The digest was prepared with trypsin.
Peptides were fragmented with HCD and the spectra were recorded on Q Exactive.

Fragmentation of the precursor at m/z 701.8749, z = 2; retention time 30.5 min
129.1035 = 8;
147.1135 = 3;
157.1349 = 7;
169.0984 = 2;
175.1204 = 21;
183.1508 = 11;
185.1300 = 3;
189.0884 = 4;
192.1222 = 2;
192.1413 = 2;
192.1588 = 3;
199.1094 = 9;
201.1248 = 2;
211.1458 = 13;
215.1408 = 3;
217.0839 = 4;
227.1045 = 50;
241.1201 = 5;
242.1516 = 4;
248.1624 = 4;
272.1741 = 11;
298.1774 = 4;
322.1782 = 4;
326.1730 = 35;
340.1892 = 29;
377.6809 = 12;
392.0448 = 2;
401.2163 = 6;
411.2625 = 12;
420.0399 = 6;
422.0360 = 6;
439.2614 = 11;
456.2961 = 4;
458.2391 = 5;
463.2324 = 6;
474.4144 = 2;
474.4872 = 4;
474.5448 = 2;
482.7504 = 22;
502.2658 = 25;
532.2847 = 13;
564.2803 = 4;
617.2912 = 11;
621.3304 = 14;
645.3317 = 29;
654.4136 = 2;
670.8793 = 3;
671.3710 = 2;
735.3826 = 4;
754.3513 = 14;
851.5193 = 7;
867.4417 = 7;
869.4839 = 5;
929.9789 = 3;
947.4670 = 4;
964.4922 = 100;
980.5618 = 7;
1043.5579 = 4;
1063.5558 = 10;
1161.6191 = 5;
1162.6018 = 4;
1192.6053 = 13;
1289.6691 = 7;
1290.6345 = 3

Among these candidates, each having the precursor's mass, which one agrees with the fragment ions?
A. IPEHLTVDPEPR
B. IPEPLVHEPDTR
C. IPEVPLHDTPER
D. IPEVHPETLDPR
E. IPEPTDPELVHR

C, which is IPEVPLHDTPER.

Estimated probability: 99%
Interpreted peaks:
ion	m/z
y1	175.1204
a2	183.1508
internal DT-CO	189.0884
internal TP	199.1094
b2	211.1458
internal DT	217.0839
internal PE	227.1045
b3-H2O	322.1782
internal PEV	326.1730
b3	340.1892
y6^2+	377.6809
y3	401.2163
a4	411.2625
b4	439.2614
internal PLHD	463.2324
y8^2+	482.7504
y4	502.2658
y9^2+	532.2847
internal PLHDT	564.2803
y5	617.2912
y11^2+	645.3317
y6	754.3513
y7	867.4417
y8-NH3	947.4670
y8	964.4922
y9	1063.5558
y10	1192.6053
y11	1289.6691